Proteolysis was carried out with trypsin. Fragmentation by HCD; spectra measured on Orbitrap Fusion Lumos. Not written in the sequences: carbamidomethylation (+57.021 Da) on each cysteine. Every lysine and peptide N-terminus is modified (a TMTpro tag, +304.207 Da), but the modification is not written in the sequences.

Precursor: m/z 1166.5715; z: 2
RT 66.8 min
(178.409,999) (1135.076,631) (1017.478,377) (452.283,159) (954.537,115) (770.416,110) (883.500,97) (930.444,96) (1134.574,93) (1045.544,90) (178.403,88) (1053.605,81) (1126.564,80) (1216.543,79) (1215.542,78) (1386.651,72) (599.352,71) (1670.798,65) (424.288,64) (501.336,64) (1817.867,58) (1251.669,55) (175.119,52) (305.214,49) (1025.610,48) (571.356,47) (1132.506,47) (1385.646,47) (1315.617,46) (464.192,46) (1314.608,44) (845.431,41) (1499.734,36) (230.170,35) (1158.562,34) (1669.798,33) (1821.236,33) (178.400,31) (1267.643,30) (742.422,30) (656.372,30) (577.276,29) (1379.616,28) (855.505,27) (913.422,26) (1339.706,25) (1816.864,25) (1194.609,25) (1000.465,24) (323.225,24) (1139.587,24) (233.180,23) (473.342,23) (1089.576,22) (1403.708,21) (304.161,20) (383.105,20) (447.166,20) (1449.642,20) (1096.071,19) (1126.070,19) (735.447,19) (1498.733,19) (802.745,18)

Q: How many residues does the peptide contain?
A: Residues: 17.

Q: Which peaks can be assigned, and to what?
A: y1 175.119, y2 304.161, y3 464.192, y4 577.276, y7 930.444, y8 1017.478, y9 1132.506, y12 1449.642, b1 452.283, b2 599.352, b3 656.372, b4 770.416, b5 883.500, b6 954.537, b7 1053.605, y3-NH3 447.166, y7-NH3 913.422, y10-CH4SO 1215.542, y11-CH4SO 1314.608, y12-CH4SO 1385.646, y13-CH4SO 1498.733, y15-CH4SO 1669.798, y16-CH4SO 1816.864, b9-CH4SO 1251.669, a1 424.288, a2 571.356, a4 742.422, a5 855.505, a7 1025.610, p-CH4SO^2+ 1134.574, whole tag 305.214, y10-CH4SO iso1 1216.543, y11-CH4SO iso1 1315.617, y12-CH4SO iso1 1386.651, y15-CH4SO iso1 1670.798

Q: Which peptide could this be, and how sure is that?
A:
#1 FFGNLAVM(ox)DSPQQICER 0.99

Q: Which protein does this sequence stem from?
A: 26S proteasome non-ATPase regulatory subunit 5 (PSMD5, Q16401), residues 276 to 292.

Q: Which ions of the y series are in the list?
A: y1, y2, y3, y4, y7, y8, y9 and y12.